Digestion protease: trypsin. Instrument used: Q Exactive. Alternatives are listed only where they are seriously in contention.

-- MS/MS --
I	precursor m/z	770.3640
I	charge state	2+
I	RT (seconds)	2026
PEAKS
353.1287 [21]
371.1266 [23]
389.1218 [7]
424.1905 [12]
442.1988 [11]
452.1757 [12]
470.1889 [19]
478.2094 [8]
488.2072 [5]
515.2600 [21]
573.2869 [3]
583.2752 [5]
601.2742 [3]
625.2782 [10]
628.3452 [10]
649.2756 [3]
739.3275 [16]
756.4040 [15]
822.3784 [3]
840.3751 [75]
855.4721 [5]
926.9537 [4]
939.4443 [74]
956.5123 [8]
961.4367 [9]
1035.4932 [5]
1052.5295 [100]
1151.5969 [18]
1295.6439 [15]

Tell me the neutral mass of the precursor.
The neutral mass is 1538.713 Da, from (m/z − 1.00728) × 2.

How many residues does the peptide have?
It has 14 residues.

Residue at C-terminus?
Lysine, symbol K.

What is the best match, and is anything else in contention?
#1 EDGSVLVTNFESDK [firm, 99%]

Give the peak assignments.
y4	478.2094
y5 +F	625.2782
y6 +N	739.3275
y7 +T	840.3751
y8 +V	939.4443
y9 +L	1052.5295
y10 +V	1151.5969
y12 +GS	1295.6439
b5	488.2072
b6 +L	601.2742
y7-H2O	822.3784
y9-NH3	1035.4932
b4-H2O	371.1266
b5-H2O	470.1889
b6-H2O	583.2752
a6	573.2869

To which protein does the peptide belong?
1-(5-phosphoribosyl)-5-[(5-phosphoribosylamino)methylideneamino] imidazole-4-carboxamide isomerase HISN3, chloroplastic (HISN3, O82782), residues 70 to 83; the same sequence is also encoded elsewhere (other genes: 4).

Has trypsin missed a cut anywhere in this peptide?
Zero missed sites.

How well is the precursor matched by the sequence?
theoretical_mz=770.3623; error=+2.2 ppm.